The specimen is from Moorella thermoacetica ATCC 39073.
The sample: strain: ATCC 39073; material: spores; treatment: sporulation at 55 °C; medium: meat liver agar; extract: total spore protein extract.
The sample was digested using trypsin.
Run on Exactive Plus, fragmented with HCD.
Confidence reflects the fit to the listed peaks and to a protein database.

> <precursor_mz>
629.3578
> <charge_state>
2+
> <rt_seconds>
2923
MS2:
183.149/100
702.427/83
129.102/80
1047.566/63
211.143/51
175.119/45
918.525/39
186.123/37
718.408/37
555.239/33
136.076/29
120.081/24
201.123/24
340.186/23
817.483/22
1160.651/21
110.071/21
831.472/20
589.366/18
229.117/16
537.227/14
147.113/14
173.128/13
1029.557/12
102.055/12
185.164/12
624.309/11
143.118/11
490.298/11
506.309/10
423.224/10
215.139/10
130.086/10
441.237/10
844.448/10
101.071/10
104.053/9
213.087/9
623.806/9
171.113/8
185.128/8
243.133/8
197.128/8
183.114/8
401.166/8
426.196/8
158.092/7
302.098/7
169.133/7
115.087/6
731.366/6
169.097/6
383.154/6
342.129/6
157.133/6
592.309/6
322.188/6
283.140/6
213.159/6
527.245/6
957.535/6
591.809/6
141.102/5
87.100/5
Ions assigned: y1 +R at 175.119, y4 +TLT at 490.298, y5 +V at 589.366, y6 +E at 718.408, y7 +V at 817.483, y8 +T at 918.525, y9 +E at 1047.566, y10 +L at 1160.651, b2 +PL at 211.143, b3 +E at 340.186, b4 +T at 441.237, y1-NH3 at 158.092, y9-H2O at 1029.557, b4-H2O at 423.224, a2 at 183.149, internal-TV-CO at 173.128, internal-TV-H2O at 183.114, internal-TL-H2O at 197.128, internal-TV at 201.123, internal-TL at 215.139, internal-VE at 229.117, internal-LE at 243.133, imm(E) at 102.055
Best candidate: PLETVEVTLTR (99%)
Mods: none
Chemical formula: C55H96N14O19
Precursor error: +2.7 ppm
Bond coverage: 8 of 10
Cleavage: one end was not made by the enzyme